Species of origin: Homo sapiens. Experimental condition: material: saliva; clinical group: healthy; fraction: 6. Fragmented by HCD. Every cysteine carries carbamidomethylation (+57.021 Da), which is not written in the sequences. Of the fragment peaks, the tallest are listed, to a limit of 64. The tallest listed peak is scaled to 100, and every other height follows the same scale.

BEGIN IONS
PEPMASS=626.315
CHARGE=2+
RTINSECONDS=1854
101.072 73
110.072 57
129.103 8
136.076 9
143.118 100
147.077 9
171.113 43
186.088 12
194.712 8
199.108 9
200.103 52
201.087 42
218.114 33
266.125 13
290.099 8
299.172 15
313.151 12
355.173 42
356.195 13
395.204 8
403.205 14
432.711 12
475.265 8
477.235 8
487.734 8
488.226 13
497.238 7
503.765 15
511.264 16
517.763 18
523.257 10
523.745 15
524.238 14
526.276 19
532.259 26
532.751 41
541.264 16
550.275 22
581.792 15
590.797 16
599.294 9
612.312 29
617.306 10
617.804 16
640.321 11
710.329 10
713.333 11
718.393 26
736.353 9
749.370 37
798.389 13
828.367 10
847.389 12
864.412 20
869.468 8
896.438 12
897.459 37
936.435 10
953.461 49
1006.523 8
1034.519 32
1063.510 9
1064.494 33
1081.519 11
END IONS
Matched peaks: 218.114 = y2, 355.173 = y3, 511.264 = y5, 612.312 = y6, 749.370 = y7, 896.438 = y8, 953.461 = y9, 477.235 = y9(2+), 1081.519 = y10, 541.264 = y10(2+), 590.797 = y11(2+), 171.113 = b2, 299.172 = b3, 356.195 = b4, 640.321 = b6, 798.389 = b8, 897.459 = b9, 1034.519 = b10, 517.763 = b10(2+), 581.792 = b11(2+), 200.103 = y2-18, 201.087 = y2-17, 936.435 = y9-17, 1063.510 = y10-18, 1064.494 = y10-17, 532.259 = y10-18(2+), 532.751 = y10-17(2+), 143.118 = a2, 869.468 = a9, 1006.523 = a10, 617.306 = p-18(2+), 617.804 = p-17(2+), 186.088 = int(QG), 266.125 = int(HQ), 395.204 = int(HTGV), 101.072 = imm. Q, 110.072 = imm. H
First choice: AVQGFHTGVHQA, 99%
Modifications: none
Molecular formula: C55H82N18O16
Matched intensity: 75%
Bonds covered: 11 of 11
Taxon: Homo sapiens
Measured neutral mass: 1250.615 Da
Residues the ladder does not order: none